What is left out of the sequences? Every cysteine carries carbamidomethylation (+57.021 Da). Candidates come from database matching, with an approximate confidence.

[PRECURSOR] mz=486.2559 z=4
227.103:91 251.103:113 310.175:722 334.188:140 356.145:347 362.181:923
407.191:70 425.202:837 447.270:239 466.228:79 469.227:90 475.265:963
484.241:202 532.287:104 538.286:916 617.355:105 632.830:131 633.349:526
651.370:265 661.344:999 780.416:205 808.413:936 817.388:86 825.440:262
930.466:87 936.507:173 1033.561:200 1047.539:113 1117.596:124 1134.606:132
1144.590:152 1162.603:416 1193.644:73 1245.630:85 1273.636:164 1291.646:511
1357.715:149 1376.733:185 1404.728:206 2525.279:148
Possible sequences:
1. (pyro)-EIHLWFKPEELIDYK, probability 70%
Assignments: internal PE at 227.103; y2 at 310.175; a3 at 334.188; internal PEE at 356.145; b3 at 362.181; y3-H2O at 407.191; y3 at 425.202; a4 at 447.270; internal PEEL at 469.227; b4 at 475.265; internal KPEE at 484.241; y4 at 538.286; y10-NH3++ at 632.830; a5 at 633.349; y5 at 651.370; b5 at 661.344; y6 at 780.416; b6 at 808.413; b7 at 936.507; b8 at 1033.561; y9 at 1134.606; b9-H2O at 1144.590; b9 at 1162.603; b10-H2O at 1273.636; b10 at 1291.646; a11 at 1376.733; b11 at 1404.728

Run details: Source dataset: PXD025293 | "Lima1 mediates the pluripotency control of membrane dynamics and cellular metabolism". Sample organism: Mus musculus. Sample conditions: treatment: proximity-dependent biotinylation of Lima1 interactors; extract: anti-biotin antibody enrichment of biotinylated peptides. The digesting enzyme was trypsin. The spectra were recorded on timsTOF Pro. Where isotope peaks gave a fragment's charge, it was converted to its singly charged m/z.